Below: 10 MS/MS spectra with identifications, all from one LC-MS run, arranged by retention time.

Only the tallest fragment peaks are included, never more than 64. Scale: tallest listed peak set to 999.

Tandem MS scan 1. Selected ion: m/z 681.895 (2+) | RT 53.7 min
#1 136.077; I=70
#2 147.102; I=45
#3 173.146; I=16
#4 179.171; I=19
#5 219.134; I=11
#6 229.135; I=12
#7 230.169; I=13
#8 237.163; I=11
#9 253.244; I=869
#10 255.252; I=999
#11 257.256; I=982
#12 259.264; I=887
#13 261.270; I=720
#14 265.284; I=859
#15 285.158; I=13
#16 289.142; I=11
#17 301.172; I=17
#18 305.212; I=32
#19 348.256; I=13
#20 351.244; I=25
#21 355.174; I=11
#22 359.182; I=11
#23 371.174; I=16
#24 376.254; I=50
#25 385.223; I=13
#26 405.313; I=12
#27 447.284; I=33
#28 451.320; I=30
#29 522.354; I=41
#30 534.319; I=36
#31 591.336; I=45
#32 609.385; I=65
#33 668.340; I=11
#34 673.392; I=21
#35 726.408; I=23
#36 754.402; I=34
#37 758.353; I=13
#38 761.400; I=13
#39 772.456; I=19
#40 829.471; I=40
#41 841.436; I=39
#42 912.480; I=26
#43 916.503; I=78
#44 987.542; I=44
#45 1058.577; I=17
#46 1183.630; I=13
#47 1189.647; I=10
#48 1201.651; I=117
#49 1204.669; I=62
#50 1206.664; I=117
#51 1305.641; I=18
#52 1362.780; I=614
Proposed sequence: [TMTpro]-AASGYSAK[TMTpro] [0.90]
Modifications: a TMTpro tag on the N-terminus and a TMTpro tag on K8
Calculated mass: 1361.7800 Da
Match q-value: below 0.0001
Ion assignments: immonium Y (136.077), cleaved tag (305.212), a1 (348.256), b1 (376.254), b2 (447.284), y1 (451.320), y2 (522.354), b3 (534.319), b4 (591.336), y3 (609.385), precursor-NH3 2+ (673.392), a5 (726.408), b5 (754.402), y4 (772.456), y5 (829.471), b6 (841.436), b7 (912.480), y6 (916.503), y7 (987.542), precursor (1362.780)

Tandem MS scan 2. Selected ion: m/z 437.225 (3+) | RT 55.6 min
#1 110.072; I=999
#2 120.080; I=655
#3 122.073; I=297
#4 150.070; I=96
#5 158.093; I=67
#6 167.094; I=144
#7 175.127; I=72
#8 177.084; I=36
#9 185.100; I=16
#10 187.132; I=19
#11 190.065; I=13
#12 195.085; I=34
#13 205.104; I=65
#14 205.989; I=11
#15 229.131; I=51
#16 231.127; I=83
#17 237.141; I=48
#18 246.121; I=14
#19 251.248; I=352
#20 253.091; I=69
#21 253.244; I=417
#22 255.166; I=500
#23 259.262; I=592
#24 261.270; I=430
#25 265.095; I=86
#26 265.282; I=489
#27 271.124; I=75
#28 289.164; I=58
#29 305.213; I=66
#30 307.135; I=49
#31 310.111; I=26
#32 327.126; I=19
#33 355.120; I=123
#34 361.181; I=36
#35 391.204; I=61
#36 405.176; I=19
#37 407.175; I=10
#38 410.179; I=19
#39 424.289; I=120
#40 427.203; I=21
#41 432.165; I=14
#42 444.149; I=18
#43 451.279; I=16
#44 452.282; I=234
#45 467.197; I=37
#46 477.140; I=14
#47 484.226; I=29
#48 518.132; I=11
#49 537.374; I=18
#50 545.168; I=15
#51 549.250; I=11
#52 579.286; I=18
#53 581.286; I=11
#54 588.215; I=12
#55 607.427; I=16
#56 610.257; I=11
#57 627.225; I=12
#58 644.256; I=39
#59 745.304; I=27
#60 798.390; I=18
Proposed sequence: [TMTpro]-FLTC[Carbamidomethyl]GHDR [0.99]
Modifications: a TMTpro tag on the N-terminus and carbamidomethylation on C4
Calculated mass: 1308.6569 Da
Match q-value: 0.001
Ion assignments: immonium H (110.072), immonium F (120.080), y1-NH3 (158.093), cleaved tag (305.213), int C[Carbamidomethyl]GH (355.120), y3-NH3 (410.179), a1 (424.289), y3 (427.203), b1 (452.282), y4-NH3 (467.197), y4 (484.226), a2 (537.374), y5-NH3 (627.225), y5 (644.256), y6 (745.304)

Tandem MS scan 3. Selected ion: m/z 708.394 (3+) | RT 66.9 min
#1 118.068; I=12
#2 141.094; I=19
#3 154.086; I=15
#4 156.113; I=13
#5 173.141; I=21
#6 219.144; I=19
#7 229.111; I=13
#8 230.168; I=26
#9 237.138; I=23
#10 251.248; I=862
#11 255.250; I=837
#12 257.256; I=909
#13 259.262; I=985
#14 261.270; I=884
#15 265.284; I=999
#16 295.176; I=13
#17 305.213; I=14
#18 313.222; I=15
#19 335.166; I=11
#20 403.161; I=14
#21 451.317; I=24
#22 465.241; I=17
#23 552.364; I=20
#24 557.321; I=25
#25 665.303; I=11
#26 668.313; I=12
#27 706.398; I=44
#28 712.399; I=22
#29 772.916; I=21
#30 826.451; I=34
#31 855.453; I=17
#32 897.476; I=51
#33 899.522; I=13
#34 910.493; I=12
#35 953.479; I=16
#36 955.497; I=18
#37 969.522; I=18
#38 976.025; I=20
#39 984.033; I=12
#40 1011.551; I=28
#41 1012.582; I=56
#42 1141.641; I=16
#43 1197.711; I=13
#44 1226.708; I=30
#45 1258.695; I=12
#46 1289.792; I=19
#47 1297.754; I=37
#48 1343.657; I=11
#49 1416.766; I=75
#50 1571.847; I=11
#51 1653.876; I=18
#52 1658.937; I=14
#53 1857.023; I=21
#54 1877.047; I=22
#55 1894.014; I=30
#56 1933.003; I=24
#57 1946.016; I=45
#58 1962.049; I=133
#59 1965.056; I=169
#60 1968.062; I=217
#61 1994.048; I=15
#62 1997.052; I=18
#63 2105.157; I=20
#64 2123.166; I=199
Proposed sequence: [TMTpro]-C[Carbamidomethyl]K[TMTpro]DTLANC[Carbamidomethyl]TK[TMTpro] [0.90]
Modifications: a TMTpro tag on the N-terminus, carbamidomethylation on C1, a TMTpro tag on K2, carbamidomethylation on C8 and a TMTpro tag on K10
Calculated mass: 2122.1696 Da
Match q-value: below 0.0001
Organism: Cricetulus griseus
Ion assignments: cleaved tag (305.213), y1 (451.317), b1 (465.241), y2 (552.364), b4 2+ (557.321), b7 2+ (706.398), y3 (712.399), y4 (826.451), y5 (897.476), b3 (1012.582), b5 (1226.708), b6 (1297.754), b8 (1571.847), y9 (1658.937)

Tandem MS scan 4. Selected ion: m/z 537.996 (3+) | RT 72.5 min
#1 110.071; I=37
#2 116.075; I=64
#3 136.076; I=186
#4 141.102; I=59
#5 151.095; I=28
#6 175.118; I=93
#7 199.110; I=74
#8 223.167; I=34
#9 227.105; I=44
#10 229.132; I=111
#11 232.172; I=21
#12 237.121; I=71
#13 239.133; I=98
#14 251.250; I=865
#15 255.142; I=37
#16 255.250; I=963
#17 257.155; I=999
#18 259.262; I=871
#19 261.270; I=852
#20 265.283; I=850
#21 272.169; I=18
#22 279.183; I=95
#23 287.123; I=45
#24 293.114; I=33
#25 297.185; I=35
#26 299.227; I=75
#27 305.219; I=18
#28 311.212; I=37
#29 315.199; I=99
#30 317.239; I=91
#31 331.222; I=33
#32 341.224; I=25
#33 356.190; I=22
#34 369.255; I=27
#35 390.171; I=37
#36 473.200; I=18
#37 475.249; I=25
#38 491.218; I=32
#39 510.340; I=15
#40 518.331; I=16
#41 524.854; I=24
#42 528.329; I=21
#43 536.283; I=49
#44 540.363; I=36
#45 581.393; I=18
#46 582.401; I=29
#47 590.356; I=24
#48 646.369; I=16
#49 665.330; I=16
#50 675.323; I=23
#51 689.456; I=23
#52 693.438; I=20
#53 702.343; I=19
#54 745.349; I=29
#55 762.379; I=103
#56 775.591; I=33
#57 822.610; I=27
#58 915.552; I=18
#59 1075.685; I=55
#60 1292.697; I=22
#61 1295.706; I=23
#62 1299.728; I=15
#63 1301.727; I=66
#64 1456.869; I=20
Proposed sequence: [TMTpro]-K[TMTpro]LPEYTPR [0.90]
Modifications: a TMTpro tag on the N-terminus and a TMTpro tag on K1
Calculated mass: 1610.9641 Da
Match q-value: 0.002
Ion assignments: immonium Y (136.076), y1 (175.118), y2-NH3 (255.142), y2 (272.169), y3-NH3 (356.190), b1 2+ (369.255), y4 (536.283), y5 (665.330), y6-NH3 (745.349), y6 (762.379), a2 (822.610)

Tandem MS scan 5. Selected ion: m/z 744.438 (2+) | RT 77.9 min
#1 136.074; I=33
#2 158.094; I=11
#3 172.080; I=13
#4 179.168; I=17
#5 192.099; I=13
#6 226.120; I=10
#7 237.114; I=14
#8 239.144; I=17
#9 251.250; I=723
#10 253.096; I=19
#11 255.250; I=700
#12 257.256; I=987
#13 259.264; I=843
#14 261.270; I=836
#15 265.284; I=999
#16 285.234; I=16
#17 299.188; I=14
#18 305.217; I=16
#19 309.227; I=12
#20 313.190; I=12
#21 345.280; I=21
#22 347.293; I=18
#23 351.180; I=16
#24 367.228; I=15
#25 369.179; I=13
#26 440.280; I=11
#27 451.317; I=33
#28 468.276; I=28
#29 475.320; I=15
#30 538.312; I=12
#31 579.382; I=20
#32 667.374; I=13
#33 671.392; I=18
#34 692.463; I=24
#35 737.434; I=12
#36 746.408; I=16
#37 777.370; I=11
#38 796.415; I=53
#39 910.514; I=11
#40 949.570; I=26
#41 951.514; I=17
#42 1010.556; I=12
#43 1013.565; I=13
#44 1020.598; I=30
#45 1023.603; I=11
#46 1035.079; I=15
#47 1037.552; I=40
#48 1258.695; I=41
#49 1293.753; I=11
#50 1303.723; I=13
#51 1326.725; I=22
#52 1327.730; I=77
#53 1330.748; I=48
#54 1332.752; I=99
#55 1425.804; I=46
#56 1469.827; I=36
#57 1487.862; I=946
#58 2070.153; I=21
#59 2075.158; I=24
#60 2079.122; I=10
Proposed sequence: [TMTpro]-YAQELQK[TMTpro] [0.85]; something unlisted [0.15]
Modifications: a TMTpro tag on the N-terminus and a TMTpro tag on K7
Calculated mass: 1486.8641 Da
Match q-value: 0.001
Ion assignments: immonium Y (136.074), a1 (440.280), y1 (451.317), b1 (468.276), y2 (579.382), b3 (667.374), y3 (692.463), b4 (796.415), y5 (949.570), y6 (1020.598), b6 (1037.552), precursor (1487.862)

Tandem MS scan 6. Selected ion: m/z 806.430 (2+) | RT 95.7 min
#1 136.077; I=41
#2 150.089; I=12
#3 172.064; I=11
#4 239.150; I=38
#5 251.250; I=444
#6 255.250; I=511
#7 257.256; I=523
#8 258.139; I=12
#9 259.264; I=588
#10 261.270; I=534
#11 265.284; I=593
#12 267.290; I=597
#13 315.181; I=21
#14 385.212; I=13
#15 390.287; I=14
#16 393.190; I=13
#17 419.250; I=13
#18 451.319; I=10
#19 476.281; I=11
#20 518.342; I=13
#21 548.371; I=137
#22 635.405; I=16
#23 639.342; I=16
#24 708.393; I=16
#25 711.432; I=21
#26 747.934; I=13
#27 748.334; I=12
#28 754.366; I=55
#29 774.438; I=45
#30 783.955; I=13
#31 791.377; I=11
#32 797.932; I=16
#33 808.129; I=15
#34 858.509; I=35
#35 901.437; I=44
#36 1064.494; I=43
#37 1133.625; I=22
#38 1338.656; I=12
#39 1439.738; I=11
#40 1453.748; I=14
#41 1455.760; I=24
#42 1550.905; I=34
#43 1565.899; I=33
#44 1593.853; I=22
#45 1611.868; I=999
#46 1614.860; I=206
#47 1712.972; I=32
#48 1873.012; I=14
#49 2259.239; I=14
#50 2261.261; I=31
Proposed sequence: [TMTpro]-NGYDFYPK[TMTpro] [0.90]
Modifications: a TMTpro tag on the N-terminus and a TMTpro tag on K8
Calculated mass: 1610.8590 Da
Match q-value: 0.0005
Ion assignments: immonium Y (136.077), b1 (419.250), y1 (451.319), b2 (476.281), y2 (548.371), b3 (639.342), y3 (711.432), b4 (754.366), precursor-NH3 2+ (797.932), y4 (858.509), b5 (901.437), b6 (1064.494), precursor (1611.868)

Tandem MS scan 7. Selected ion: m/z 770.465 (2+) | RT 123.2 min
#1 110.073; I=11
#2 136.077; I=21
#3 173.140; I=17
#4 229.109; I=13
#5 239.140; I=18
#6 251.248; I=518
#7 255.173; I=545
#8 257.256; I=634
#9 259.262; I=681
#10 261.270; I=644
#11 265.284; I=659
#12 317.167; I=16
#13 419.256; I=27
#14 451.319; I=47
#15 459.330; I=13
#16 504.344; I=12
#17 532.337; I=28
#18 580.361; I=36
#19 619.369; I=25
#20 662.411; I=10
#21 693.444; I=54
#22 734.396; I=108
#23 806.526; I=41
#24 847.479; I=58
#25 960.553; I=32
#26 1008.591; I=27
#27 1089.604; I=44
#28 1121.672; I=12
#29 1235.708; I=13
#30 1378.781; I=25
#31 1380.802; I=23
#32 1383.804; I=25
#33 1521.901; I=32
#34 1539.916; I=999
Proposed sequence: [TMTpro]-NLSDLLEK[TMTpro] [0.90]
Modifications: a TMTpro tag on the N-terminus and a TMTpro tag on K8
Calculated mass: 1538.9165 Da
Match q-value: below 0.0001
Ion assignments: b1 (419.256), y1 (451.319), a2 (504.344), b2 (532.337), y2 (580.361), b3 (619.369), y3 (693.444), b4 (734.396), y4 (806.526), b5 (847.479), b6 (960.553), y6 (1008.591), b7 (1089.604), y7 (1121.672), precursor (1539.916)

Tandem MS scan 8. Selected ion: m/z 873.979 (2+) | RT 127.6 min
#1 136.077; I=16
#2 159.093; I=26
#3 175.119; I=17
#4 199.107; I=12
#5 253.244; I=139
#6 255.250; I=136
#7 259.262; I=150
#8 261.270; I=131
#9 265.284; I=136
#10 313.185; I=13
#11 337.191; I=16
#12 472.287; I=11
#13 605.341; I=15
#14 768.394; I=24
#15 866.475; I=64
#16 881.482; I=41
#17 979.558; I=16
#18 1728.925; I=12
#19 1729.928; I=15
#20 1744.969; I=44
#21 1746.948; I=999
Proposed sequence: [TMTpro]-NWYLPAPEISPR [0.90]
Modifications: a TMTpro tag on the N-terminus
Calculated mass: 1745.9425 Da
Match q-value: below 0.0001
Ion assignments: immonium Y (136.077), immonium W (159.093), y1 (175.119), y4 (472.287), b2 (605.341), b3 (768.394), y8 (866.475), b4 (881.482), y9 (979.558), precursor (1746.948)

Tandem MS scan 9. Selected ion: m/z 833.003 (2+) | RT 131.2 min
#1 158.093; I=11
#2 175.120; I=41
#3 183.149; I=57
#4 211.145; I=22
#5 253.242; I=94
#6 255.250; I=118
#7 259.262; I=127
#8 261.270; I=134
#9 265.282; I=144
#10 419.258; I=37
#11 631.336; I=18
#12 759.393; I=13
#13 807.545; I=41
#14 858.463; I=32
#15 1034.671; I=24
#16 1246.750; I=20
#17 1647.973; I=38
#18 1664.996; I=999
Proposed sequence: [TMTpro]-NPDQVPIPIVLR [0.90]
Modifications: a TMTpro tag on the N-terminus
Calculated mass: 1663.9946 Da
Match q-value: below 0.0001
Organism: Cricetulus griseus
Ion assignments: y1-NH3 (158.093), y1 (175.120), b1 (419.258), b3 (631.336), b4 (759.393), y7 (807.545), b5 (858.463), y9 (1034.671), y11 (1246.750), precursor (1664.996)

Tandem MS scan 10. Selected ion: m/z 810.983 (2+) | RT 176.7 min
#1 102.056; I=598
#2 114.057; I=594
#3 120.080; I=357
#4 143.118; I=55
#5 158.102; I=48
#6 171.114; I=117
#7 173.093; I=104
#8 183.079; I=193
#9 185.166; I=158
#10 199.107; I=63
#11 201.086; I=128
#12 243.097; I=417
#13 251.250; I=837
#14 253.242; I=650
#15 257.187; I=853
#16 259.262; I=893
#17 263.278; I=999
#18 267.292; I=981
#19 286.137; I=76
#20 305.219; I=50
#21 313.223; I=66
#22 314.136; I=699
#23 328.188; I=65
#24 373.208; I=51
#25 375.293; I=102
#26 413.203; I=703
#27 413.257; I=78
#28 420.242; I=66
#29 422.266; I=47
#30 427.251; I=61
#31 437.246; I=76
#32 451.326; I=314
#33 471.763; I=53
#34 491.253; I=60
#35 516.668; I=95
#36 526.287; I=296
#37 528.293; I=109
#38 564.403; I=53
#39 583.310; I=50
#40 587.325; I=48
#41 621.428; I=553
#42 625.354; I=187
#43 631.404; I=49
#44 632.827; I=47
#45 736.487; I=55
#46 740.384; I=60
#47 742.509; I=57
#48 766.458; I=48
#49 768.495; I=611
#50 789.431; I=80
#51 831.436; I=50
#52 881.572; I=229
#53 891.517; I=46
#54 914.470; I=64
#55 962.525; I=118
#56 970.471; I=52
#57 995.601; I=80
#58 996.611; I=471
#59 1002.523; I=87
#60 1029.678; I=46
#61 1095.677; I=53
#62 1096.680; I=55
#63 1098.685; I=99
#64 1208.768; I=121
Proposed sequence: [Acetyl]-AEAVLVDLFGLK[TMTpro] [0.99]
Modifications: acetylation on the N-terminus and a TMTpro tag on K12
Calculated mass: 1619.9459 Da
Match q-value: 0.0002
Organism: Cricetulus griseus
Ion assignments: immonium E (102.056), b1 (114.057), immonium F (120.080), b2 (243.097), a3 (286.137), b3 (314.136), int LVD (328.188), b4 (413.203), y1 (451.326), b5 (526.287), y2 (564.403), y3 (621.428), b6 (625.354), b7 (740.384), y4 (768.495), y5 (881.572), y6 (996.611), y7 (1095.677), y7 iso1 (1096.680), y8 (1208.768)

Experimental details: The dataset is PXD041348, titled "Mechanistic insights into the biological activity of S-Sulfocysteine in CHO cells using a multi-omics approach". The sample originates from Cricetulus griseus. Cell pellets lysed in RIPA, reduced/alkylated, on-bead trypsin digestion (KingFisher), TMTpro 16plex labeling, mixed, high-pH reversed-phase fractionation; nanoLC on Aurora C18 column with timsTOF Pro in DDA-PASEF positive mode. Recorded for this sample: run type: fraction series; strain: CHO-K1 GS; material: cells; extract: tryptic peptides, high pH reversed-phase fraction; fraction: fraction 3. Protein digestion was performed with trypsin. The instrument was timsTOF Pro.